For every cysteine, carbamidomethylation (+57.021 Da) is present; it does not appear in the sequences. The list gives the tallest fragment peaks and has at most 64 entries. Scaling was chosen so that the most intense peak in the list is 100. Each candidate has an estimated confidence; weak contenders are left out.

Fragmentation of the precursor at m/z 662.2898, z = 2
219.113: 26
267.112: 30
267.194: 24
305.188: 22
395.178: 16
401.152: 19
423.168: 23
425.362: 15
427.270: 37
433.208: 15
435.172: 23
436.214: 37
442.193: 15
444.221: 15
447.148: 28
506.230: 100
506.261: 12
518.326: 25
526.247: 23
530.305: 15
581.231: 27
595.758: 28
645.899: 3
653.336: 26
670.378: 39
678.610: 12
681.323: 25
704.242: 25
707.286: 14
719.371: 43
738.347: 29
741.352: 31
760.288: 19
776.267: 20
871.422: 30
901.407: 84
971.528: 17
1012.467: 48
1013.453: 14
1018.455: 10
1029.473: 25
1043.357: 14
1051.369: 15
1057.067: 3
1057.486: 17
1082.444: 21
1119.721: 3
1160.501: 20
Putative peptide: YMQYGDNFGTK (high, 99%)
Mods: none
Calculated mass: 1322.5601 Da
Mass error: +3.7 ppm
Measured neutral mass: 1322.565 Da
Labelled peaks:
| m/z | ion |
|---|---|
| 305.19 | y3 |
| 681.32 | y6 |
| 738.35 | y7 |
| 901.41 | y8 |
| 1029.47 | y9 |
| 1160.50 | y10 |
| 423.17 | b3 |
| 442.19 | y8-H2O(2+) |
| 506.23 | y9-H2O(2+) |
| 267.11 | a2 |
| 395.18 | a3 |

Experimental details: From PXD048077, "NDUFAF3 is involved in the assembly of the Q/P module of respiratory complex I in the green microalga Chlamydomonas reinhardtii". The sample originates from Chlamydomonas reinhardtii. The peptides come from proteins digested with trypsin. Acquisition instrument: Q Exactive.